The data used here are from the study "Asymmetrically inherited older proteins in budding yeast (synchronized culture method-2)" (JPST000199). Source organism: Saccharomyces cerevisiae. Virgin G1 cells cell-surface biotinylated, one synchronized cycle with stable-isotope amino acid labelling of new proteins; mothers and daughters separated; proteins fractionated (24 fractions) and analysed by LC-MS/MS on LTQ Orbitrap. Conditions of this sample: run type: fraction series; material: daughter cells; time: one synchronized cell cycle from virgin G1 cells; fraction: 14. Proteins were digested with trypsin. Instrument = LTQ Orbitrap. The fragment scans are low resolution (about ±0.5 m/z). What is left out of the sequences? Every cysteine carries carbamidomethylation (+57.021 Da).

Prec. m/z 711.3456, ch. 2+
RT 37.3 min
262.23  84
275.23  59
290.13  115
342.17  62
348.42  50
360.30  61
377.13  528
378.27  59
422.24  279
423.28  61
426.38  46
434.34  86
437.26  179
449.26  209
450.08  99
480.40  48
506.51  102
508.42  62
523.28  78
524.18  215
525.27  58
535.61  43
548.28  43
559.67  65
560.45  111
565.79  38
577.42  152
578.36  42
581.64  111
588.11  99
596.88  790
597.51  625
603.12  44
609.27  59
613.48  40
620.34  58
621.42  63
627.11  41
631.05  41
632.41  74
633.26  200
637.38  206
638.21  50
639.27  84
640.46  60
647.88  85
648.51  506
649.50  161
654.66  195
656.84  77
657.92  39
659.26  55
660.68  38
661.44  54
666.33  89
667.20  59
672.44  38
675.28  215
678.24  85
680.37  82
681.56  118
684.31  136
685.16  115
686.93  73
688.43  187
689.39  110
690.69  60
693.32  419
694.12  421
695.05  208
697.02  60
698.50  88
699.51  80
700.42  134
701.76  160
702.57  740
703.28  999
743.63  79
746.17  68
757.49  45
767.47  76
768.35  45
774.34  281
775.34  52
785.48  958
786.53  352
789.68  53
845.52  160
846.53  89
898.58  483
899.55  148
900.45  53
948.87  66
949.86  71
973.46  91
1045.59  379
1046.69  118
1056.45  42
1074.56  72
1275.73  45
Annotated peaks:
703.28 parent-NH3(2+)
785.48 y8
596.88 y11(2+)
702.57 parent-H2O(2+)
377.13 b3
648.51 y7
898.58 y9
1045.59 y10
786.53 y8 isotope
774.34 b6
524.18 b4
449.26 y5
637.38 b5
654.66 y12(2+)
649.50 y7 isotope
845.52 b7
577.42 y6
899.55 y9 isotope
1046.69 y10 isotope
973.46 b8
846.53 b7 isotope
767.47 y8-H2O
1074.56 b9
360.30 b3-NH3
378.27 b3 isotope
609.27 a5
525.27 b4 isotope
620.34 b5-NH3
775.34 b6 isotope
348.42 y4
638.21 b5 isotope
757.49 b6-NH3
1275.73 b12
1056.45 b9-H2O
578.36 y6 isotope
Best hit: NDFFIHAQTGSGK - 0.99
Chemical formula: C63H92N18O20
Calculated monoisotopic mass: 1420.6735 Da
Share of listed intensity explained: 55%
Bonds covered: 10 of 12
Species: Saccharomyces cerevisiae
Precursor neutral mass: 1420.677 Da
Order not shown by the fragments: G10-G12